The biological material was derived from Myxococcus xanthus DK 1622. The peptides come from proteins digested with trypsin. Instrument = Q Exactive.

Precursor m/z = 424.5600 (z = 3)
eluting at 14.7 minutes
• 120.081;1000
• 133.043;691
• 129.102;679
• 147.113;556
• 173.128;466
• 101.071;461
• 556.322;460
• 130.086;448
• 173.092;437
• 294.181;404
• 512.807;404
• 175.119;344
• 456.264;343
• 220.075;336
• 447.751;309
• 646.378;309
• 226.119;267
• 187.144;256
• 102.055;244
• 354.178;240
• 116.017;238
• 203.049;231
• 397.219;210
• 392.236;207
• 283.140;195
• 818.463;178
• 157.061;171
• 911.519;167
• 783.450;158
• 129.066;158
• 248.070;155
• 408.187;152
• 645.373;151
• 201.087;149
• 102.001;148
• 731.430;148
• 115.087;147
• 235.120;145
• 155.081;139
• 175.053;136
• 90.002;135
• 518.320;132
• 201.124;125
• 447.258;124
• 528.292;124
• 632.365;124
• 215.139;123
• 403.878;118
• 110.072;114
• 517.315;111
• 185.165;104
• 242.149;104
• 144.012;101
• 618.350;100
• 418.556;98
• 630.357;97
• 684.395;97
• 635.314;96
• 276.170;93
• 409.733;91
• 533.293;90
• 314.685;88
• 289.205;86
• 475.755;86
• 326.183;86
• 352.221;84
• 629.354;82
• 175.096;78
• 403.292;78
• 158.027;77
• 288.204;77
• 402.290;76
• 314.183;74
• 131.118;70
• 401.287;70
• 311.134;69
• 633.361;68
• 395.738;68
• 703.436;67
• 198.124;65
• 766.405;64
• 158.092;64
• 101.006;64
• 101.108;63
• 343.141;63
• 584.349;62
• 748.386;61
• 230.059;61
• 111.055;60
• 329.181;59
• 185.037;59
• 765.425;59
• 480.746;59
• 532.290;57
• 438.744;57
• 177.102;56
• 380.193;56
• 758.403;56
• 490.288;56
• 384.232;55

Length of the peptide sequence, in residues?
It has 10 residues.

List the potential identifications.
C[Carbamidomethyl]SLQVRPHFK (0.99)

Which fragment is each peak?
y1	147.113
y2	294.181
y4	528.292
y5	684.395
y6++	392.236
y7	911.519
y7++	456.264
y8++	512.807
y9++	556.322
b2	248.070
y1-H2O	129.102
y1-NH3	130.086
y2-H2O	276.170
y7-NH3++	447.751
b2-H2O	230.059
b3-H2O	343.141
b8-H2O++	480.746
a1	133.043
a2	220.075
prec-H2O+++	418.556
internal-SLQ	329.181
internal-QVR	384.232
internal-VRPH	490.288
imm(Q)	101.071
imm(K)	101.108
imm(H)	110.072
imm(F)	120.081